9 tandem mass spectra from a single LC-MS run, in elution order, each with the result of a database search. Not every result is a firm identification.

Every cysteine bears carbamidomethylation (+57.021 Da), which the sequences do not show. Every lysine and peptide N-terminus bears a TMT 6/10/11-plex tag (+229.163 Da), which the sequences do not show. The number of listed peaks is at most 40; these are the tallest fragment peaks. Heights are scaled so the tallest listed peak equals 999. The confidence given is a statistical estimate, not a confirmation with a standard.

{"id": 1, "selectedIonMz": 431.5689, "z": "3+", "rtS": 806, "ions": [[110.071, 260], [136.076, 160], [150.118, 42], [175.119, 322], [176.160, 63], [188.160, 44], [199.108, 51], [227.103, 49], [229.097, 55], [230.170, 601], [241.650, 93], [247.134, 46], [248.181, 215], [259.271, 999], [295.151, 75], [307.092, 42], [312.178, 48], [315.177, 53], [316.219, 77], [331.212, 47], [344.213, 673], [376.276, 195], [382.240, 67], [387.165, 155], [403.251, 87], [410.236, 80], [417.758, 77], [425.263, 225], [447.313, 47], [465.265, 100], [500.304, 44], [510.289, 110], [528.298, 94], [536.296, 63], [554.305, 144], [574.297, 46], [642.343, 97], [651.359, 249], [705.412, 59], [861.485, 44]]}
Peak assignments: 175.119 [y_1 +R] | 312.178 [y_2 +H] | 425.263 [y_3 +I] | 554.305 [y_4 +E] | 651.359 [y_5 +P] | 344.213 [b_1 +N] | 528.298 [b_3 +PS] | 642.343 [b_4 +N] | 295.151 [y_2-NH3] | 536.296 [y_4-H2O] | 510.289 [b_3-H2O] | 316.219 [a_1] | 500.304 [a_3] | 199.108 [PE-CO internal] | 227.103 [PE internal] | 110.071 [H immonium] | 230.170 [tag ion]
Candidate sequences:
#1 NPSNPEIHR: confident, 99%
Monoisotopic mass: 1291.6836 Da
Precursor error: +1.0 ppm
Intensity explained: 53%
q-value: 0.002
Taxon: Bacillus subtilis
Observed mass: 1291.685 Da
Termini: one end was not made by the enzyme

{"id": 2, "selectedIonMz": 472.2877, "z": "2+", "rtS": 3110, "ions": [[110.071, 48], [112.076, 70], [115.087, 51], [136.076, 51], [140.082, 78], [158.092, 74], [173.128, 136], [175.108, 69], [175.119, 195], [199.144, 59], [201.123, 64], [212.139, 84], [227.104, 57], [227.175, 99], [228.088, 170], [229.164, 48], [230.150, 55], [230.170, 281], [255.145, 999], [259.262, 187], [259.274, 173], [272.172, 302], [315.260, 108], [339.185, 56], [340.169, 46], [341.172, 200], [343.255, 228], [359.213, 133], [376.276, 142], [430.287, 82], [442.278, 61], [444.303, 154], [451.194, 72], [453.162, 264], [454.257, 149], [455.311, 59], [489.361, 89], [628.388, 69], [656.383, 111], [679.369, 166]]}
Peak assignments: 175.119 [y_1 +R] | 272.172 [y_2 +P] | 359.213 [b_1 +E] | 158.092 [y_1-NH3] | 255.145 [y_2-NH3] | 430.287 [a_2] | 230.170 [tag ion]
Candidate sequences:
#1 EVAAAPR via the M+1 peak: probable, 90%
Monoisotopic mass: 941.5497 Da
Intensity explained: 37%
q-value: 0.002
Observed mass: 942.561 Da (M+1 peak)

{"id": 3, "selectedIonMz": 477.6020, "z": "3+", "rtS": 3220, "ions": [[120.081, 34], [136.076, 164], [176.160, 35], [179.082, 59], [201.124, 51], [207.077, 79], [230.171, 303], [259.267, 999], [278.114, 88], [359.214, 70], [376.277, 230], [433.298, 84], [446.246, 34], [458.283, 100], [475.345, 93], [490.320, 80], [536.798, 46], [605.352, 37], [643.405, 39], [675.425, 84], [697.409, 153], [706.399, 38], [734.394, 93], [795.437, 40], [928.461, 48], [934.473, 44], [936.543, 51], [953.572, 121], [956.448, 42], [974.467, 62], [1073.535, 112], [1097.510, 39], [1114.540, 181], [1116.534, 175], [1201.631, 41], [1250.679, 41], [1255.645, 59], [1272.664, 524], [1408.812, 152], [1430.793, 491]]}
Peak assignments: 376.277 [y_1 +K] | 475.345 [y_2 +V] | 697.409 [y_4 +AE[Cation:Na]] | 536.798 [y_7++ +VFE] | 359.214 [b_1 +E] | 458.283 [b_2 +V] | 605.352 [b_3 +F] | 734.394 [b_4 +E] | 956.448 [b_6 +AE[Cation:Na]] | 706.399 [a_4] | 928.461 [a_6] | 1430.793 [precursor] | 120.081 [F immonium] | 230.171 [tag ion]
Candidate sequences:
#1 EVFEAEVK with a sodium ion in place of a proton (+21.982 Da); the site is not settled: probable, 90%
Taxon: Bacillus subtilis
Observed mass: 1429.784 Da

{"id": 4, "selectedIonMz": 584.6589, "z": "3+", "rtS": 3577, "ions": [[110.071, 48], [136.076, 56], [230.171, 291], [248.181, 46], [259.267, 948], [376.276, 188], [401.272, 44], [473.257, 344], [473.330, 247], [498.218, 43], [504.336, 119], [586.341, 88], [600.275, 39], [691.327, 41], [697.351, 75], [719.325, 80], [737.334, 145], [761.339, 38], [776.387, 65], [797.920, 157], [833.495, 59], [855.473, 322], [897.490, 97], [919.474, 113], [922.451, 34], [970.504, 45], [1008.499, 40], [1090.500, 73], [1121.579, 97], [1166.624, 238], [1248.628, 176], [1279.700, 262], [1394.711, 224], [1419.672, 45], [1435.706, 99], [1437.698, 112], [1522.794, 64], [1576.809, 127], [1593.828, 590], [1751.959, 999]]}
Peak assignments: 376.276 [y_1 +K] | 504.336 [y_2 +Q] | 833.495 [y_5 +ITD] | 970.504 [y_6 +D[Cation:Na]] | 1166.624 [y_8 +PV] | 1279.700 [y_9 +I] | 473.257 [b_3 +GAD] | 586.341 [b_4 +I] | 919.474 [b_7 +PVD[Cation:Na]] | 1248.628 [b_10 +ITD] | 1751.959 [precursor] | 230.171 [tag ion]
Candidate sequences:
#1 GADIPVDITDQK plus a sodium ion in place of a proton (+21.982 Da), site not determined: probable, 90%
Taxon: Bacillus subtilis
Observed mass: 1750.955 Da

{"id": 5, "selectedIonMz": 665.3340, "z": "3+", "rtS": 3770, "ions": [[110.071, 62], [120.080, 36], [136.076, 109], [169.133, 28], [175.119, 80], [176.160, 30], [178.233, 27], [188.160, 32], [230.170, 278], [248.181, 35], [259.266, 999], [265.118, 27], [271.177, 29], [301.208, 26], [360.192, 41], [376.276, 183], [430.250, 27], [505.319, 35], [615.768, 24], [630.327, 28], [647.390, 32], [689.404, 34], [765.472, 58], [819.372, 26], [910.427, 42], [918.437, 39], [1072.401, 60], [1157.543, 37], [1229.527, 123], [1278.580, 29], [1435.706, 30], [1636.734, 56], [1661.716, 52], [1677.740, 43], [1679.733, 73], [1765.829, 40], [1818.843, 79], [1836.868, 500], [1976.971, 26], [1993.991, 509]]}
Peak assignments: 376.276 [y_1 +K] | 505.319 [y_2 +E] | 765.472 [y_4 +LF] | 1435.706 [y_10] | 301.208 [b_1 +A] | 430.250 [b_2 +E] | 1229.527 [b_9] | 1993.991 [precursor] | 120.080 [F immonium] | 136.076 [Y immonium] | 230.170 [tag ion]
Candidate sequences:
#1 AEEGNAQYDLFEK plus a sodium ion in place of a proton (+21.982 Da), site not determined: likely, 75%
#2 something unlisted: unlikely, 25%
Observed mass: 1992.980 Da

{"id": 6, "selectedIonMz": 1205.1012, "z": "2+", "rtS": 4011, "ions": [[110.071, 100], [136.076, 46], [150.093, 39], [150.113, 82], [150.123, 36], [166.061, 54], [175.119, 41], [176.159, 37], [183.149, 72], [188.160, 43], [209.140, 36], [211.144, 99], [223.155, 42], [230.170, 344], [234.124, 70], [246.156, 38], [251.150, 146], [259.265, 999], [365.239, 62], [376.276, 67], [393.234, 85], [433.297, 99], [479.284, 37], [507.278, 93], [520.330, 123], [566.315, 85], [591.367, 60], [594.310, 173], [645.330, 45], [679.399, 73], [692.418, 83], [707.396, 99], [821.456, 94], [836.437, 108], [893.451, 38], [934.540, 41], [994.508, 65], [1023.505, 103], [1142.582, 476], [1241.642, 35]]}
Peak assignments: 376.276 [y_1 +K] | 433.297 [y_2 +G] | 520.330 [y_3 +S] | 591.367 [y_4 +A] | 692.418 [y_5 +T] | 821.456 [y_6 +E] | 934.540 [y_7 +I] | 393.234 [b_1 +Y] | 507.278 [b_2 +N] | 594.310 [b_3 +S] | 707.396 [b_4 +I] | 836.437 [b_5 +E] | 893.451 [b_6 +G] | 365.239 [a_1] | 479.284 [a_2] | 566.315 [a_3] | 679.399 [a_4] | 136.076 [Y immonium] | 230.170 [tag ion]
Candidate sequences:
#1 YNSIEGEYCQIETASGK via the M+2 peak: confident, 99%
Monoisotopic mass: 2406.1779 Da
Intensity explained: 41%
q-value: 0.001
Taxon: Bacillus subtilis
Observed mass: 2408.188 Da (M+2 peak)

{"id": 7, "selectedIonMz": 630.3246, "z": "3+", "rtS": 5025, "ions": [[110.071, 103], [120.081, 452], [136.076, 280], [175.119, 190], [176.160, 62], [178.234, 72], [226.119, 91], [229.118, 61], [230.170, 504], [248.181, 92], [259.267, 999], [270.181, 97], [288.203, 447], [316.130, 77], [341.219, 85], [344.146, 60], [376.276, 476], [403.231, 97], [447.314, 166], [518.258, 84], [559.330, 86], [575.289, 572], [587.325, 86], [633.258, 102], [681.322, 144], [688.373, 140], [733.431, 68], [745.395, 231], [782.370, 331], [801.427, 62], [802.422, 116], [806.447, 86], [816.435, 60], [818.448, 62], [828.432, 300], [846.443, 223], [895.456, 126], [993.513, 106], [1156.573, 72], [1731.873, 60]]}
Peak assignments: 175.119 [y_1 +R] | 288.203 [y_2 +L] | 403.231 [y_3 +D] | 518.258 [y_4 +D] | 681.322 [y_5 +Y] | 782.370 [y_6 +T] | 895.456 [y_7 +L] | 575.289 [b_3 +TED] | 688.373 [b_4 +I] | 745.395 [b_5 +G] | 846.443 [b_6 +T] | 993.513 [b_7 +F] | 828.432 [b_6-H2O] | 818.448 [a_6] | 229.118 [DI internal] | 344.146 [DDL internal] | 120.081 [F immonium] | 136.076 [Y immonium] | 230.170 [tag ion]
Candidate sequences:
#1 TEDIGTFLTYDDLR via the M+1 peak: confident, 99%
Monoisotopic mass: 1886.9465 Da
Intensity explained: 59%
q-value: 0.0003
Taxon: Bacillus subtilis
Observed mass: 1887.952 Da (M+1 peak)

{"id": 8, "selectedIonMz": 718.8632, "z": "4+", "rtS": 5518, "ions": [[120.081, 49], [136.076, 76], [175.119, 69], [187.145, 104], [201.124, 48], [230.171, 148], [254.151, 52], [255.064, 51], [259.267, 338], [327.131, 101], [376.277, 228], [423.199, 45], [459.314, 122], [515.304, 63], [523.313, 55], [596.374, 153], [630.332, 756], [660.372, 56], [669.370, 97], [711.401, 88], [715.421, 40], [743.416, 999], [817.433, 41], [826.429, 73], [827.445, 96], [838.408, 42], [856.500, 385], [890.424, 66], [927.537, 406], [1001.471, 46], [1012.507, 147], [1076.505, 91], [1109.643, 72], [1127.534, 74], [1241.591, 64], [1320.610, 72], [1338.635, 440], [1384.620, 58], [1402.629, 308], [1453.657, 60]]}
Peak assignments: 376.277 [y_1 +K] | 523.313 [y_2 +M[Oxidation]] | 660.372 [y_3 +H] | 890.424 [y_5 +DD] | 1076.505 [y_6 +W] | 1402.629 [y_9 +PND] | 515.304 [b_3 +DGI] | 630.332 [b_4 +D] | 743.416 [b_5 +L] | 856.500 [b_6 +I] | 927.537 [b_7 +A] | 459.314 [y_2-CH4SO] | 596.374 [y_3-CH4SO] | 711.401 [y_4-CH4SO] | 826.429 [y_5-CH4SO] | 1012.507 [y_6-CH4SO] | 1127.534 [y_7-CH4SO] | 1338.635 [y_9-CH4SO] | 1384.620 [y_9-H2O] | 1453.657 [y_10-CH4SO] | 1109.643 [b_9-H2O] | 715.421 [a_5] | 201.124 [VT internal] | 327.131 [NDP internal] | 230.171 [tag ion]
Candidate sequences:
#1 DGIDLIAVTINDPNDWDDHM[Oxidation]K via the M+1 peak: confident, 98%
Monoisotopic mass: 2870.4162 Da
Intensity explained: 80%
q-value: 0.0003
Taxon: Bacillus subtilis
Observed mass: 2871.424 Da (M+1 peak)

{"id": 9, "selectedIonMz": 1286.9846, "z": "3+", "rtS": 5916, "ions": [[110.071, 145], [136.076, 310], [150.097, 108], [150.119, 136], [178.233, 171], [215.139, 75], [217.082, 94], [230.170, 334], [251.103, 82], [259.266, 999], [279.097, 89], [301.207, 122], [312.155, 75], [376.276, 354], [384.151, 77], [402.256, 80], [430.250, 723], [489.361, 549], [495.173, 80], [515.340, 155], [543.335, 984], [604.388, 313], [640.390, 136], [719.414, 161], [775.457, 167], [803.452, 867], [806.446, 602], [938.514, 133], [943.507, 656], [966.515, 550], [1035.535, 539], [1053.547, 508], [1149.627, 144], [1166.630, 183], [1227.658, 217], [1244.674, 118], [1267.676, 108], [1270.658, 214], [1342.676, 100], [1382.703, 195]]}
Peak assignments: 376.276 [y_1 +K] | 489.361 [y_2 +L] | 604.388 [y_3 +D] | 719.414 [y_4 +D] | 806.446 [y_5 +S] | 943.507 [y_6 +H] | 1227.658 [y_9 +GNI] | 1342.676 [y_10 +N[Deamidated]] | 301.207 [b_1 +A] | 430.250 [b_2 +E] | 543.335 [b_3 +L] | 640.390 [b_4 +P] | 803.452 [b_5 +Y] | 966.515 [b_6 +Y] | 1053.547 [b_7 +S] | 1166.630 [b_8 +L] | 1267.676 [b_9 +T] | 1382.703 [b_10 +D] | 1035.535 [b_7-H2O] | 402.256 [a_2] | 515.340 [a_3] | 775.457 [a_5] | 938.514 [a_6] | 215.139 [LT internal] | 217.082 [TD internal] | 251.103 [YS internal] | 279.097 [DY internal] | 495.173 [TDYD internal] | 110.071 [H immonium] | 136.076 [Y immonium] | 230.170 [tag ion]
Candidate sequences:
#1 AELPYYSLTDYDTLTEVALEN[Deamidated]GNIHSDDLK: likely, 75%
#2 AELPYYSLTDYDTLTEVALENGNIHSDDLK via the M+1 peak: unlikely, 15%
The extra dalton could be deamidation or an isotope peak.
Taxon: Bacillus subtilis
Observed mass: 3857.932 Da

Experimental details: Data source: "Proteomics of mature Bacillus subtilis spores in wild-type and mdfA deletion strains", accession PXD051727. The biological material was derived from Bacillus subtilis PY79. Peptides were produced with trypsin as the protease. Instrument of acquisition: Orbitrap Fusion.